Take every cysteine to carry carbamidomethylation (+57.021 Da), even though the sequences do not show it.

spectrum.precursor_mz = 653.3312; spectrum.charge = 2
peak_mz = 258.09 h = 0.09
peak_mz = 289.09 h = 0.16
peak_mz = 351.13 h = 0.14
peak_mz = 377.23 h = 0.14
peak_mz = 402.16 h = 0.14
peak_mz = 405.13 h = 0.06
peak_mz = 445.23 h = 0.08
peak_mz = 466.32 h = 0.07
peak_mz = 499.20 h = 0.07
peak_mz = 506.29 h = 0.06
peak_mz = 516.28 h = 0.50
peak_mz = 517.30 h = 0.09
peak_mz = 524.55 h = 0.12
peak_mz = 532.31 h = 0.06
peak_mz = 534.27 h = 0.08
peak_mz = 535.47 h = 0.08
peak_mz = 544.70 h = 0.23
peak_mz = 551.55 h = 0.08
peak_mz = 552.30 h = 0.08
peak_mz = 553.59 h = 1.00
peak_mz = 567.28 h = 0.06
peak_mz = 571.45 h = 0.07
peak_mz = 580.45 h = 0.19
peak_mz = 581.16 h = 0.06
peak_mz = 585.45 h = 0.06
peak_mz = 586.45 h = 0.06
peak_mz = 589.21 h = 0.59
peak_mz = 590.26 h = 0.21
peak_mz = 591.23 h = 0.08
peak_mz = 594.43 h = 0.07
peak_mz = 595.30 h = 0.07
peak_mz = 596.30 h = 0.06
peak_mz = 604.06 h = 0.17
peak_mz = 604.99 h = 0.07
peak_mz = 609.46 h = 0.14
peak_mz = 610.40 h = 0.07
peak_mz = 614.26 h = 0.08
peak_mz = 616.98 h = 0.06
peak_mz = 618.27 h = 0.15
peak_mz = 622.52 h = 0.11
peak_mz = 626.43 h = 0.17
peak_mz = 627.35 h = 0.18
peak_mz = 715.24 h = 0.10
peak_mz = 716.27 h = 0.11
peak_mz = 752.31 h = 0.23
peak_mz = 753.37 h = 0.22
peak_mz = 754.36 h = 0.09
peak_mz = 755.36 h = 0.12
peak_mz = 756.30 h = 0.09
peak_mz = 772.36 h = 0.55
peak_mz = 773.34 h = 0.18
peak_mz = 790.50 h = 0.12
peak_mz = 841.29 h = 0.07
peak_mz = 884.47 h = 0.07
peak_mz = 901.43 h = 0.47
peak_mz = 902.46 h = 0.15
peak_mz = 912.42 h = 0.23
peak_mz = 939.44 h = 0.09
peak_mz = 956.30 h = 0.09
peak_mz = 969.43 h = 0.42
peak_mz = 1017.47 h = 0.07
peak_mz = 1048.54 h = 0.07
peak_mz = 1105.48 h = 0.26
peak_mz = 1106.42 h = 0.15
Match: SLGFEQQNLNR
Posterior probability: 99%
Molecular formula: C55H88N18O19 | Calculated mass: 1304.6473 Da | Precursor mass error: +0.4 ppm | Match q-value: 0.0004 | Protein: Oligopeptide transport system permease protein (oppF, Q600F7) | Precursor neutral mass: 1304.648 Da
Assignments: 258.09 is b3; 289.09 is y2; 377.23 is a4; 402.16 is y3; 405.13 is b4; 499.20 is y4-NH3; 506.29 is a5; 516.28 is y4; 517.30 is y4 isotope; 534.27 is b5; 553.59 is y9^2+; 755.36 is y6-NH3; 772.36 is y6; 884.47 is y7-NH3; 901.43 is y7; 902.46 is y7 isotope; 1017.47 is b9; 1048.54 is y8; 1105.48 is y9; 1106.42 is y9 isotope

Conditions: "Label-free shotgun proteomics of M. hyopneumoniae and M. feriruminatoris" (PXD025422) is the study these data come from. Species listed for the study: Mesomycoplasma hyopneumoniae 232 and Mycoplasma feriruminatoris. Experimental condition: strain: 232; material: cells; medium: Hayflick medium without glucose with 0.5% sodium pyruvate; time: 48 h growth. Enzymatic digestion was performed using trypsin. Fragment spectra were generated by CID and measured on LTQ Orbitrap Velos. The fragment scans are low resolution (about ±0.5 m/z).